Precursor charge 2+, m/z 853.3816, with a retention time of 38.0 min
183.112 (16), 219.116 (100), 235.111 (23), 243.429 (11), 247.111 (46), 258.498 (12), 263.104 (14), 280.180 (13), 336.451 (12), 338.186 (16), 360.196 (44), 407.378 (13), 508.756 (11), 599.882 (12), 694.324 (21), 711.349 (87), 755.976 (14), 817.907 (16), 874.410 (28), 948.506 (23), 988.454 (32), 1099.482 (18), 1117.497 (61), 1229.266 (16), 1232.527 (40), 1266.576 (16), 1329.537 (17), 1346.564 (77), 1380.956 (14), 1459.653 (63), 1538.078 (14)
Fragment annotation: y2+ at 338.186, y5+ at 711.349, y6+ at 874.410, y7+ at 988.454, y8+ at 1117.497, y9+ at 1232.527, y10+ at 1346.564, y11+ at 1459.653, b2+ at 247.111, b3+ at 360.196, y5-NH3+ at 694.324, y8-H2O+ at 1099.482, y10-NH3+ at 1329.537, b2-CH4SO+ at 183.112, a2+ at 219.116
Best candidate: M(+15.99)VLNDENYPM(+31.99)LYR
Posterior probability: 0.85
Could also be: other (0.15)
PTMs: oxidation on M1 and dioxidation on M10
Share of listed intensity explained: 74%
Bond coverage: 8 of 12
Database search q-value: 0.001
Protein: Carboxyl-terminal protease (prc, Q8KDJ6)
Protein positions: 424-436
Taxon: Chlorobaculum tepidum

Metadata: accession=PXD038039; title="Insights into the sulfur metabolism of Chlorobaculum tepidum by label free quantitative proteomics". The sample material stems from Chlorobaculum tepidum TLS. Sample conditions: material: extracellular sulfur globules; time: 20 hours post incubation. The digesting enzyme was trypsin. Tandem mass spectra were obtained by HCD.